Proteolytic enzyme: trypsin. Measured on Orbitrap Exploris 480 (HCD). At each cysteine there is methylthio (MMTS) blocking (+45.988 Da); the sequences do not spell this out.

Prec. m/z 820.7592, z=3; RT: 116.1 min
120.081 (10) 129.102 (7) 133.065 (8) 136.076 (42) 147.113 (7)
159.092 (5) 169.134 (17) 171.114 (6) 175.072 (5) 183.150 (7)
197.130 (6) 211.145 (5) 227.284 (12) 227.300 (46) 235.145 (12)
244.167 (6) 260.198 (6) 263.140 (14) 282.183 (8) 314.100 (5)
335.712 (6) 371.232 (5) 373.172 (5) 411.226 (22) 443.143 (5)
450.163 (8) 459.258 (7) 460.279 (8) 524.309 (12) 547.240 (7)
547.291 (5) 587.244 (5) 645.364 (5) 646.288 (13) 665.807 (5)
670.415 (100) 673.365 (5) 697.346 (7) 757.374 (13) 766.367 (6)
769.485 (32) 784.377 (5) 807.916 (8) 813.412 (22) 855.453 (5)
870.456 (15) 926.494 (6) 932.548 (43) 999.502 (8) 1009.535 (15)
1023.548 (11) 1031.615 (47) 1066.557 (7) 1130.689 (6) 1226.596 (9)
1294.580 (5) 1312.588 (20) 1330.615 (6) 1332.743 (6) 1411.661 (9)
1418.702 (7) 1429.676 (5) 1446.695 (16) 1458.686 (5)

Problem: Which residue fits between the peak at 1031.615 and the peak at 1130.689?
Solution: Observed difference: 99.074. Matching residue: valine (V). Residue mass: 99.068.

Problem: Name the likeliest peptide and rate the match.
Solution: LGN[+0.9840]SSSPLLEEDSVVYVPIAEIK (fairly high, 95%)

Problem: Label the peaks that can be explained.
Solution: 129.102 (y1-H2O), 136.076 (immonium Y), 147.113 (y1), 169.134 (internal VP-CO), 171.114 (b2), 175.072 (internal SS), 183.150 (internal PL-CO), 197.130 (internal VP), 211.145 (internal PL), 235.145 (internal VY-CO), 260.198 (y2), 263.140 (internal VY), 282.183 (internal PIA), 335.712 (y6^2), 371.232 (y3-H2O), 373.172 (b4), 411.226 (internal PIAE), 459.258 (internal VYVP), 460.279 (y4), 524.309 (internal PIAEI), 547.240 (b6), 670.415 (y6), 697.346 (internal PLLEED), 757.374 (b8), 769.485 (y7), 870.456 (b9), 932.548 (y8), 999.502 (b10), 1031.615 (y9), 1130.689 (y10), 1312.588 (b13-H2O), 1330.615 (b13), 1332.743 (y12), 1411.661 (b14-H2O), 1429.676 (b14)

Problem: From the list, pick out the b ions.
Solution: b2, b4, b6, b8, b9, b10, b13 and b14.

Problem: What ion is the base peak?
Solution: The peak at m/z 670.415 is y6: the last 6 residues (PIAEIK), charge 1+.

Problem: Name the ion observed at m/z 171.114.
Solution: At m/z 171.114: b2, corresponding to the first 2 residues (LG), charge 1+.